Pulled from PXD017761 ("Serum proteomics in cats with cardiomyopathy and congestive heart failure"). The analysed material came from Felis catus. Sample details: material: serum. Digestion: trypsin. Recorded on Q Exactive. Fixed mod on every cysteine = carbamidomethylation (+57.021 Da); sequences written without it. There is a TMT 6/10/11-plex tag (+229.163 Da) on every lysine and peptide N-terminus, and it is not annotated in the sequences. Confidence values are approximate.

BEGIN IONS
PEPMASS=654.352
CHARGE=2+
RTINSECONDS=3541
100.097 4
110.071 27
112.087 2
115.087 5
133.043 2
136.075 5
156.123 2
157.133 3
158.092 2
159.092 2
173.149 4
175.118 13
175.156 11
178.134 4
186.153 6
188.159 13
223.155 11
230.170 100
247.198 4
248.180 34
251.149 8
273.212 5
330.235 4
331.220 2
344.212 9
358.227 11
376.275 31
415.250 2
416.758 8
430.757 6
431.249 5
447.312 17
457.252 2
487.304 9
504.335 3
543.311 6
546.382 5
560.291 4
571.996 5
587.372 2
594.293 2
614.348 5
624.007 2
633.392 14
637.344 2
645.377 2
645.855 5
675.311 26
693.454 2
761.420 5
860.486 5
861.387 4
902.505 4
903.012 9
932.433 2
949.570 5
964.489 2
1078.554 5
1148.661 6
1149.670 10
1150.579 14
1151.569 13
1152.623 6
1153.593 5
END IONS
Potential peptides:
#1 NSEDWAK (98%)
Modified residues: only the fixed ones
Monoisotopic mass: 1306.6923 Da
Share of listed intensity explained: 39%
Backbone bonds with an ion: 6 of 6
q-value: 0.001
Species: Felis catus
Cleavage: one end was not made by the enzyme
What each peak is:
| m/z | ion |
|---|---|
| 159.092 | Imm-W |
| 230.170 | tag ion |
| 344.212 | b1 |
| 376.275 | y1 |
| 431.249 | b2 |
| 447.312 | y2 |
| 560.291 | b3 |
| 633.392 | y3 |
| 675.311 | b4 |
| 861.387 | b5 |
| 932.433 | b6 |
| 964.489 | y6 |